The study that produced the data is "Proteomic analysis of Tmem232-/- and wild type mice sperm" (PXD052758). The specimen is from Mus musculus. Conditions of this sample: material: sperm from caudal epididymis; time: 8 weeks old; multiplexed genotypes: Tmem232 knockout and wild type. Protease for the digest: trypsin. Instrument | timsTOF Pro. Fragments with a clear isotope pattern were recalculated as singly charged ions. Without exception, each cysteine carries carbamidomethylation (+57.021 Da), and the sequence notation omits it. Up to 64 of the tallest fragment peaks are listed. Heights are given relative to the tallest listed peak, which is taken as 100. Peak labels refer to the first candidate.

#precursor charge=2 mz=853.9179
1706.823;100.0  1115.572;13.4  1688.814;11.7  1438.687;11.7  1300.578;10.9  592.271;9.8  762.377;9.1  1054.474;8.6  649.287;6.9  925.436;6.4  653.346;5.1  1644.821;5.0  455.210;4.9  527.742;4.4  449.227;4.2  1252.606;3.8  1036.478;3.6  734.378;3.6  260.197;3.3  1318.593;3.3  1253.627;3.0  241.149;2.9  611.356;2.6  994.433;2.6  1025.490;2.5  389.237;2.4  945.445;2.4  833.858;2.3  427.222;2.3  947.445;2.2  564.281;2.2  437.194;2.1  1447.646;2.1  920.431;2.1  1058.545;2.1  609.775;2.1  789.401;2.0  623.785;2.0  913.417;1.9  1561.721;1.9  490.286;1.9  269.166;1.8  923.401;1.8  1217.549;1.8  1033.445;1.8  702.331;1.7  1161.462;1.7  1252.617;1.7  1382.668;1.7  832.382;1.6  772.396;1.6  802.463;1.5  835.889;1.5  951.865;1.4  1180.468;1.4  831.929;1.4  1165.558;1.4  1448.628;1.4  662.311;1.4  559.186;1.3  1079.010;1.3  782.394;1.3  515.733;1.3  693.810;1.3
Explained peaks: 260.197 -> y2 +LK, 389.237 -> y3 +E, 490.286 -> y4 +T, 653.346 -> y5 +Y, 782.394 -> y6 +E, 945.445 -> y7 +Y, 1058.545 -> y8 +L, 1115.572 -> y9 +G, 1252.617 -> y10 +H, 1438.687 -> y12 +GE, 455.210 -> b4, 592.271 -> b5 +H, 649.287 -> b6 +G, 762.377 -> b7 +L, 925.436 -> b8 +Y, 1054.474 -> b9 +E, 527.742 -> b9++, 1217.549 -> b10 +Y, 1318.593 -> b11 +T, 1447.646 -> b12 +E, 1036.478 -> b9-H2O, 1300.578 -> b11-H2O, 564.281 -> a5, 734.378 -> a7, 1706.823 -> parent
Interpretation: [+26.0157]-ELGEHGLYEYTELK [0.60]; alternatively something else [0.40]
Observed mass: 1705.821 Da